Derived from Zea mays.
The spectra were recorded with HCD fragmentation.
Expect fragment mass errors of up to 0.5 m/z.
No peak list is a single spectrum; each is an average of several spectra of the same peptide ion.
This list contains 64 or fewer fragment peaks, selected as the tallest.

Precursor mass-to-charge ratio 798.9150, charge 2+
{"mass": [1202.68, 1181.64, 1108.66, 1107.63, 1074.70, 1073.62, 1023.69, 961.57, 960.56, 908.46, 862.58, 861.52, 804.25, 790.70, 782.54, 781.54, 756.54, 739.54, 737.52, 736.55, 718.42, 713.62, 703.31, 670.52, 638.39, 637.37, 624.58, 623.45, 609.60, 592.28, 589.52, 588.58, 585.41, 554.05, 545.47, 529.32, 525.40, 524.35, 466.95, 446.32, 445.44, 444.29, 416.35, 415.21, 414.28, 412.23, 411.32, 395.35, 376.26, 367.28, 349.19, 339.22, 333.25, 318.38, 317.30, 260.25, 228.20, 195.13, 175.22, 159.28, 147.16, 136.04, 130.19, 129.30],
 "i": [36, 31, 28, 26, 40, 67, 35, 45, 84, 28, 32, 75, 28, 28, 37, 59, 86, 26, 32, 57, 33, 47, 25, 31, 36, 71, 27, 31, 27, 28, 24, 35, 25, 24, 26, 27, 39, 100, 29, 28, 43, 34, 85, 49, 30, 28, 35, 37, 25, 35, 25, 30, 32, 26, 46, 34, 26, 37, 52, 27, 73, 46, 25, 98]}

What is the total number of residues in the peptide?
Peptide length = 16 residues.

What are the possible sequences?
LGSHEIVGTDGDVGIK
Confidence in the match: 99%

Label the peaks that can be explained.
y1 = 147.16 | y2 = 260.25 | y3 = 317.30 | a4 = 367.28 | b4 = 395.35 | y4 = 416.35 | b5 = 524.35 | b5 13C = 525.40 | b6 = 637.37 | b6 13C = 638.39 | y13^2 = 670.52 | y7 = 703.31 | b7-H2O = 718.42 | b7 = 736.55 | b7 13C = 737.52 | y9 = 861.52 | y9 13C = 862.58 | y10 = 960.56 | y10 13C = 961.57 | y11 = 1073.62 | y11 13C = 1074.70 | b12 = 1181.64 | y12 = 1202.68

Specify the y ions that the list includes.
y1, y2, y3, y4, y7, y9, y10, y11, y12 and y13.

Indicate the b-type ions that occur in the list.
b4, b5, b6, b7 and b12.

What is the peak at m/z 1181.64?
That peak, m/z 1181.64, is b12: the first 12 residues (LGSHEIVGTDGD), charge 1+.